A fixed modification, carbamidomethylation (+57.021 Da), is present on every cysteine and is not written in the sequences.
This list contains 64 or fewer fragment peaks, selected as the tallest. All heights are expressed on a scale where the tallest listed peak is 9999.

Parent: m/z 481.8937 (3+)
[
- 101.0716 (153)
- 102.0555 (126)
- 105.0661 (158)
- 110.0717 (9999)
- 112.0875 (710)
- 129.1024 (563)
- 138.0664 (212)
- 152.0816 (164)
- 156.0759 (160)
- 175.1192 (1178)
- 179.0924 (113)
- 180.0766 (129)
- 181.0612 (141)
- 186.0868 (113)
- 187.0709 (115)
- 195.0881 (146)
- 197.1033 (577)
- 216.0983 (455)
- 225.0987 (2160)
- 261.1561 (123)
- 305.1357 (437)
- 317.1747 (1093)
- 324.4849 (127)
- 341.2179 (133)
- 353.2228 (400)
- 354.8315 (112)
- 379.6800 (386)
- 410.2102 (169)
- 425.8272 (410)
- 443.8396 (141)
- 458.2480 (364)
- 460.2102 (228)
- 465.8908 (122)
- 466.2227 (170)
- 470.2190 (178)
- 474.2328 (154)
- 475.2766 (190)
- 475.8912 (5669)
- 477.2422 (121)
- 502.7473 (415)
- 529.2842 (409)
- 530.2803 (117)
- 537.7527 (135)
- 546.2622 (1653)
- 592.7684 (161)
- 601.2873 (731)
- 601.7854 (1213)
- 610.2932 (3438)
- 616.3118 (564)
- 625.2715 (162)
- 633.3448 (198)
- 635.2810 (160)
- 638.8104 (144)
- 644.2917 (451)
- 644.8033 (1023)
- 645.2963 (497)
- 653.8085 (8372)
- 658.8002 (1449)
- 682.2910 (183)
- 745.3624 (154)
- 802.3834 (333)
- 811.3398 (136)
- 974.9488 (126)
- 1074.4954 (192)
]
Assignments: 101.0716: Imm-Q | 102.0555: Imm-E | 110.0717: Imm-H | 112.0875: Imm-R-NH3 | 175.1192: y1 | 186.0868: int. GQ | 187.0709: int. GE | 197.1033: a2 | 216.0983: int. SQ | 225.0987: b2 | 317.1747: y6++ | 410.2102: y8++ | 458.2480: y4-NH3 | 474.2328: y9++ | 475.2766: y4 | 475.8912: prec-H2O+++ | 502.7473: y10++ | 529.2842: y5-NH3 | 537.7527: y11-NH3++ | 546.2622: y11++ | 601.2873: y12-H2O++ | 601.7854: y12-NH3++ | 610.2932: y12++ | 616.3118: y6-NH3 | 625.2715: b6 | 633.3448: y6 | 635.2810: b13++ | 644.8033: y13-H2O++ | 645.2963: y13-NH3++ | 653.8085: y13++ | 682.2910: b7 | 745.3624: y7-NH3 | 802.3834: y8-NH3 | 811.3398: b8 | 1074.4954: y11-NH3
Proposed sequence: HSQSGQGESAGSRR (confidence 99%)
Modifications: none; Formula: C54H90N24O23; Explained intensity: 86%; Bond coverage: 10 of 13; Species: Homo sapiens

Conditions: The sample was taken from Homo sapiens. Experimental condition: material: cell line; strain: OVISE. Digested with trypsin. MS/MS fragmentation: HCD.